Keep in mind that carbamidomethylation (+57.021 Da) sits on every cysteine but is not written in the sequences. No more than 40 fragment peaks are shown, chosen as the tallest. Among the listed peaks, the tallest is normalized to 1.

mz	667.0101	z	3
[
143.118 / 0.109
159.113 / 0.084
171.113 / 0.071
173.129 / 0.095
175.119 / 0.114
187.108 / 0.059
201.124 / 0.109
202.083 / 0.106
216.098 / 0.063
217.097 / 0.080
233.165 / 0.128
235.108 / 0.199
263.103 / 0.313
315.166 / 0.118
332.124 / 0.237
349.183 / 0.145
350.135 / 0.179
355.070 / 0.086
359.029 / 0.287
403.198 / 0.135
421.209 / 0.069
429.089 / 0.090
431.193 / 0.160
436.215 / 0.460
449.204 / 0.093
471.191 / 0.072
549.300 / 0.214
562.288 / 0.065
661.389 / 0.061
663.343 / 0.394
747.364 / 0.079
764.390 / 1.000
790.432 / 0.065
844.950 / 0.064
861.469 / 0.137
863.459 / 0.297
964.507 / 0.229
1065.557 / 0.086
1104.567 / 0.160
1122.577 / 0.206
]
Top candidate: unknown

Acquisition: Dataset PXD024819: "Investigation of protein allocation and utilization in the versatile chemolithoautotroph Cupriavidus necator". Sampled organism(s): Cupriavidus necator H16. The study asks how the chemolithoautotroph Cupriavidus necator H16 allocates its proteome across growth conditions. Cells were grown in chemostats limited by fructose, formate, succinate or ammonium, with the dilution (growth) rate raised stepwise from 0.05 to 0.25 per hour. Steady-state proteomes were quantified label-free and used to constrain a resource balance analysis model. Recorded for this sample: strain: H16 (DSM 428); genome: GCA_000009285.2; material: whole cells; setting: chemostat steady state; medium: minimal medium, ammonium limitation (fructose carbon source); dilution rate: 0.25 per hour. Proteins were cut into peptides with trypsin. The instrument in this experiment was Q Exactive HF; ions were fragmented by HCD.